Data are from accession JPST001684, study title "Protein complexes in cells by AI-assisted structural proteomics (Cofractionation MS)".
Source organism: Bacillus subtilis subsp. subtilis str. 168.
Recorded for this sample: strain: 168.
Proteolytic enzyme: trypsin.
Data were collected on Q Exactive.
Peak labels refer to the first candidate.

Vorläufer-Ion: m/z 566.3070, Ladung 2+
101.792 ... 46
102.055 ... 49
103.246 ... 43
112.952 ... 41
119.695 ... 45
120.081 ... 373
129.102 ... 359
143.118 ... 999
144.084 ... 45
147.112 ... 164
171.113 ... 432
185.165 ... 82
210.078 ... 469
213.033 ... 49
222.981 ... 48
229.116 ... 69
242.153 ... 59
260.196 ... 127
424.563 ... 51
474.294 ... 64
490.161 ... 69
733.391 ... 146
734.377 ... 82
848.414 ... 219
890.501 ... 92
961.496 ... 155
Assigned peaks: {"y1": 147.112, "y2": 260.196, "y4": 474.294, "y6": 733.391, "y7": 848.414, "y8": 961.496, "b2": 171.113, "y1-H2O": 129.102, "a2": 143.118, "internal ID": 229.116, "internal DMQD": 490.161}
Plausible peptides:
1) AVIDMQDVLK (0.99)
Formula: C49H86N12O16S
Bond coverage: 6 of 9
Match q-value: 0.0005
Protein match: UDP-N-acetylglucosamine--N-acetylmuramyl-(pentapeptide) pyrophosphoryl-undecaprenol N-acetylglucosamine transferase (murG, P37585)
Residues: 204-213
Species: Bacillus subtilis
Order taken from the database: A1-V2, M5-Q6, D7-V8